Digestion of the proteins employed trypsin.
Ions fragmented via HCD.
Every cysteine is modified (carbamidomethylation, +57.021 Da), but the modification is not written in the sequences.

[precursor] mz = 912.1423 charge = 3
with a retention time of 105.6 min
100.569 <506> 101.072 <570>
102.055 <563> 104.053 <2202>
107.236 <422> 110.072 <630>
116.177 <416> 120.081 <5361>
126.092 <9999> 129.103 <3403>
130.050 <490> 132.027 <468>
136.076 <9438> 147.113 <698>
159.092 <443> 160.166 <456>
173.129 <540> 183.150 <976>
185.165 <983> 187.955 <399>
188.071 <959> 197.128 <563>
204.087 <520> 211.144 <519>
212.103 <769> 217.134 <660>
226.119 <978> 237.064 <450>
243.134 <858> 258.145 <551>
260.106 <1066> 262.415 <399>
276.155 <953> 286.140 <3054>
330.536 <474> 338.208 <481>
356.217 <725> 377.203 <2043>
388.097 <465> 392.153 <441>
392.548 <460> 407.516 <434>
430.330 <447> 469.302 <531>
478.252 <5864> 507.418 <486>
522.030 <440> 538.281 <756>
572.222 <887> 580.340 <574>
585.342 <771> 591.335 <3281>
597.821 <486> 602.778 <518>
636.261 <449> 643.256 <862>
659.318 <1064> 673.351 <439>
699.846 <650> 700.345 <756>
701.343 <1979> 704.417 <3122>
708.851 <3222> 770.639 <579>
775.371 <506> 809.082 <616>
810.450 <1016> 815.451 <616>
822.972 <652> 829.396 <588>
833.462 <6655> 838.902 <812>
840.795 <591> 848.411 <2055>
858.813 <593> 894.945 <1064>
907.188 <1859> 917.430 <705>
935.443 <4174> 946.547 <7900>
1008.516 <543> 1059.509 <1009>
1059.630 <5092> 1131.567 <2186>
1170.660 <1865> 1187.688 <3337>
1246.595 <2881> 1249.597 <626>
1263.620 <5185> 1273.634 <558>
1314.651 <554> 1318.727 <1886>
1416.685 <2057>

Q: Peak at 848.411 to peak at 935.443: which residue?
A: The step is 87.032; serine (S) has residue mass 87.032 and matches it.

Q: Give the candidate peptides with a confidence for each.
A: {"VIGMHYFSPVDK[Acetyl]MQLLEIITTEK": "99%"}

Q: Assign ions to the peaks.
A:
ion	m/z
y1	147.113
y2	276.155
y3	377.203
y4	478.252
y5	591.335
y6	704.417
y7	833.462
y8	946.547
y9	1059.630
y10	1187.688
y11	1318.727
b5	538.281
b6	701.343
b7	848.411
b8	935.443
b10	1131.567
b11	1246.595
b12	1416.685
b12^2	708.851
b15^2	894.945
y1-18	129.103
y2-18	258.145
y7-18	815.451
y10-17	1170.660
y10-18^2	585.342
b8-18	917.430
b12-18^2	699.846
b12-17^2	700.345
b14-18^2	829.396
a2	185.165
a6	673.351
int(PV)	197.128
int(LE)	243.134
int(MQ)	260.106
int(DK[Acetyl])	286.140
int(LLE-18)	338.208
int(LLE)	356.217
int(LLEI)	469.302
immonium Q	101.072
immonium E	102.055
immonium M	104.053
immonium H	110.072
immonium F	120.081
immonium K(ac)-17	126.092
immonium Y	136.076

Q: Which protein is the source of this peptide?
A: Trifunctional enzyme subunit alpha, mitochondrial (HADHA, P40939), residues 494 to 516.

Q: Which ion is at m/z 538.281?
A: m/z 538.281 is identified as b5, representing the first 5 residues (VIGMH), charge 1+.

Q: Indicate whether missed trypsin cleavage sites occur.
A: Count: 0.

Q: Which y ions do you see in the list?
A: y1, y2, y3, y4, y5, y6, y7, y8, y9, y10 and y11.